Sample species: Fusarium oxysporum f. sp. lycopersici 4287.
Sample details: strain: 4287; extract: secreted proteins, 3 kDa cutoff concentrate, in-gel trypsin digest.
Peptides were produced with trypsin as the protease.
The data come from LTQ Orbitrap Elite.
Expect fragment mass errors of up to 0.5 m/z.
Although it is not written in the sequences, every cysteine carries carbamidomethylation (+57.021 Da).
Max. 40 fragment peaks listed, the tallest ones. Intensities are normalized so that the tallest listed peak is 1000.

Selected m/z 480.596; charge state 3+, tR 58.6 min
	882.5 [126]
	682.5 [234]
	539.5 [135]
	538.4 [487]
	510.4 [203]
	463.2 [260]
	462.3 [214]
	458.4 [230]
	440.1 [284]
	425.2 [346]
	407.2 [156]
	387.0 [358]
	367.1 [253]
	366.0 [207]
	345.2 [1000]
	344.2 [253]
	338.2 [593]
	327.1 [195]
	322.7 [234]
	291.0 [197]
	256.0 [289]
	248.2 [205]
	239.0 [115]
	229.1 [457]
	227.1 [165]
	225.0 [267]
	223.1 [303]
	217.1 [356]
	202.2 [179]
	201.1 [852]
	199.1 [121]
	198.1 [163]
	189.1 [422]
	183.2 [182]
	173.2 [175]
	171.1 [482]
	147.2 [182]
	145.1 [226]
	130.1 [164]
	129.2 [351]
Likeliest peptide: TDLDLSISHIPTK, near certain
Formula: C63H106N16O22; Calculated mass: 1438.7668 Da; Intensity explained: 28%; Bonds covered: 7 of 12; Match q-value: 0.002; Source protein: Minor extracellular protease vpr (FOXG_14564, A0A0J9WTI6); Protein positions: 632-644; Precursor neutral mass: 1438.766 Da
Peak identities: 147.2 y1 | 248.2 y2 | 345.2 y3 | 173.2 y3++ | 458.4 y4 | 682.5 y6 | 882.5 y8 | 217.1 b2 | 129.2 y1-H2O | 189.1 a2